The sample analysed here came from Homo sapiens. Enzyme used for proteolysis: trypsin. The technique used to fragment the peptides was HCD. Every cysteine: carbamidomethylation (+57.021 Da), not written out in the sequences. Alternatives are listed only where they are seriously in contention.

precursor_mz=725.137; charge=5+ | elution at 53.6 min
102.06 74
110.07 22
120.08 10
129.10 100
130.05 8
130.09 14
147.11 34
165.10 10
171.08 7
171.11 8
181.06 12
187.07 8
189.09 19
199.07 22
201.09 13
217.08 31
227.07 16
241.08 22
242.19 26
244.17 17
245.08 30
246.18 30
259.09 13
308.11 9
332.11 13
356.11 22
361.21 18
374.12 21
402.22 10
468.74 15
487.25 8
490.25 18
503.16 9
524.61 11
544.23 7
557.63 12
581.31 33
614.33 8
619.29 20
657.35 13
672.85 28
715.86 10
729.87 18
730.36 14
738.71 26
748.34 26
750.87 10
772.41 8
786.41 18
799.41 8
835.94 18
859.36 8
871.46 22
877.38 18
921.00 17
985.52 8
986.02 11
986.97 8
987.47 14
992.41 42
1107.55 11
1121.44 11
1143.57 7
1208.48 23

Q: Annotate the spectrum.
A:
* 102.06 = E immonium
* 110.07 = H immonium
* 129.10 = y1-H2O
* 130.09 = y1-NH3
* 147.11 = y1
* 171.11 = int VA
* 187.07 = int DA
* 189.09 = int ES-CO
* 199.07 = int ES-H2O
* 201.09 = int AE
* 217.08 = int ES
* 227.07 = int ED-H2O
* 241.08 = int EE-H2O
* 242.19 = b2
* 245.08 = int ED
* 246.18 = y2
* 259.09 = int EE
* 332.11 = int SED
* 356.11 = int EED-H2O
* 361.21 = y3
* 374.12 = int EED
* 402.22 = b3
* 468.74 = b9^2
* 490.25 = y4
* 503.16 = int EDEE
* 524.61 = b15^3
* 557.63 = b16^3
* 581.31 = b17^3
* 614.33 = b18^3
* 619.29 = y5
* 657.35 = b19^3
* 729.87 = b14^2
* 738.71 = b21^3
* 748.34 = y6
* 786.41 = b15^2
* 799.41 = b8
* 835.94 = b16^2
* 859.36 = y7-H2O
* 871.46 = b17^2
* 877.38 = y7
* 921.00 = b18^2
* 985.52 = b19^2
* 986.02 = b19^2 M+1
* 992.41 = y8
* 1107.55 = b21^2
* 1121.44 = y9
* 1208.48 = y10

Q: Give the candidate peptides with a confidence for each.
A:
1. LKCGSGPVHISGQHLVAVEEDAESEDEEEEDVK (0.99)

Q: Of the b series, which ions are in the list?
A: b2, b3, b8, b9, b14, b15, b16, b17, b18, b19 and b21.

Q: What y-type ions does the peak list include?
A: y1, y2, y3, y4, y5, y6, y7, y8, y9 and y10.

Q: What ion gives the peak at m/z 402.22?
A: m/z 402.22 is labelled b3, which refers to the first 3 residues (LKC), charge 1+.